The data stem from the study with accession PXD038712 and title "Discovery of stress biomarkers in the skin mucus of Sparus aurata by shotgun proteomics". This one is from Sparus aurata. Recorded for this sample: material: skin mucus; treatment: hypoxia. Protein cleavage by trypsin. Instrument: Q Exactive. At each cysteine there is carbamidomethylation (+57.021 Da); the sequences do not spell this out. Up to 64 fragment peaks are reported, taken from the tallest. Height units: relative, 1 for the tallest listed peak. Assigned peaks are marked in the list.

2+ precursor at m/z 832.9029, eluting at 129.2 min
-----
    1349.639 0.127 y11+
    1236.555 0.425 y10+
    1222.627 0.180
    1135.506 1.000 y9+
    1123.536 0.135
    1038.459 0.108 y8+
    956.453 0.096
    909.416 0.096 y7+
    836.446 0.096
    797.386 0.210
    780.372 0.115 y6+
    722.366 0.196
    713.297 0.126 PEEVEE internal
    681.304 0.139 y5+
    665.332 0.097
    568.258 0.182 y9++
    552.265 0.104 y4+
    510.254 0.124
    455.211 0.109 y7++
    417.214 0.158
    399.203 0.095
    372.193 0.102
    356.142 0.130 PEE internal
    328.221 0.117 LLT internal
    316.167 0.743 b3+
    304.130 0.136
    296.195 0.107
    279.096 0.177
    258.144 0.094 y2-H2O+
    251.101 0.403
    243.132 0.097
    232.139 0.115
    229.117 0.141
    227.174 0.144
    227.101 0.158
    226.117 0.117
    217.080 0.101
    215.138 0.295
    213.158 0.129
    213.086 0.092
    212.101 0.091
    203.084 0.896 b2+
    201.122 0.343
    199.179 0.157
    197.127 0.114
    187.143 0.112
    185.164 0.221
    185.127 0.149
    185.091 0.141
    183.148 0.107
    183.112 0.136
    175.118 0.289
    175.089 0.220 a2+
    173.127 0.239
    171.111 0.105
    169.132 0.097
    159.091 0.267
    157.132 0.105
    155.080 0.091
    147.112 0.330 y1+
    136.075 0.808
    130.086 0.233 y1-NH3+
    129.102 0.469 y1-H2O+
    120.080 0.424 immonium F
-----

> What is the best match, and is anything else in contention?
MALLTPEEVEEFEK
Assignment confidence: 90%

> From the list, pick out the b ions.
b2 and b3.